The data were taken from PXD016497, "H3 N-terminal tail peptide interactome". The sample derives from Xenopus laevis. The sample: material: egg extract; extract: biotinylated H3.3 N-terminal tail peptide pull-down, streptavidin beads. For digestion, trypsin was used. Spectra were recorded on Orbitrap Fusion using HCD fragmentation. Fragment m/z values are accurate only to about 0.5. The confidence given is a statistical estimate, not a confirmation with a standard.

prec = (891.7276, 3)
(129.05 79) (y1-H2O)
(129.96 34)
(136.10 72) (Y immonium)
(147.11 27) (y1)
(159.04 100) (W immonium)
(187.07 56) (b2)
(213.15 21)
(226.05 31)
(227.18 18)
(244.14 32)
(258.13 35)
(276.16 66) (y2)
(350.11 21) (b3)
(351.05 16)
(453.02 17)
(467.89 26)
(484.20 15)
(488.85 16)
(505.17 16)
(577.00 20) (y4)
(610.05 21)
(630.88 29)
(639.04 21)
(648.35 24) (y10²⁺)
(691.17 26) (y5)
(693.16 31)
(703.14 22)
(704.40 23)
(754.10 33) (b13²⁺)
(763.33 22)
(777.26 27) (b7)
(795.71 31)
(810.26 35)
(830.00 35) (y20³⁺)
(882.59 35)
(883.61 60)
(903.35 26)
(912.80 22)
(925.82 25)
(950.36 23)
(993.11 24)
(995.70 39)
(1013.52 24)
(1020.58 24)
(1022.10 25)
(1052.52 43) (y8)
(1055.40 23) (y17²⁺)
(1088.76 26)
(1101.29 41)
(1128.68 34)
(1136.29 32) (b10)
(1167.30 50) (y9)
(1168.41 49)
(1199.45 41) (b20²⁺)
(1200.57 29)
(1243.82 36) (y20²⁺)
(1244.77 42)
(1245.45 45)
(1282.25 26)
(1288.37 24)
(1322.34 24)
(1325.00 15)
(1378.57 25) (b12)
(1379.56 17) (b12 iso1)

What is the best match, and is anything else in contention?
SVYVDGRDDELEKDTMENWDEK
How sure: firm